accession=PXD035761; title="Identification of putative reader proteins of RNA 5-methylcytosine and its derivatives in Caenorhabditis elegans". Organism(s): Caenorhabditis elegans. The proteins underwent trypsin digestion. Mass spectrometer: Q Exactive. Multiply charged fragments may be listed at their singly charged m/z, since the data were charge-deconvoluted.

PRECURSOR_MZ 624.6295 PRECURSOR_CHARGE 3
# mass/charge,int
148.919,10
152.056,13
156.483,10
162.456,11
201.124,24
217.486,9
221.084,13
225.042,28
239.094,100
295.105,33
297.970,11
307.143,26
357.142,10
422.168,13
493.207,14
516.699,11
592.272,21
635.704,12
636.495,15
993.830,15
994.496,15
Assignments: 307.14 [y2+ +C[+57.0215]K], 422.17 [y3+ +D], 493.21 [y4+ +A], 592.27 [y5+ +V]
Candidates, best first:
* NSNFGWLVFNTVADC[+57.0215]K (prob. 0.90)
Chemical formula: C84H122N22O25S | Calculated mass: 1870.8672 Da | Share of listed intensity explained: 18% | Order not shown by the fragments: N1-T11, C15-K16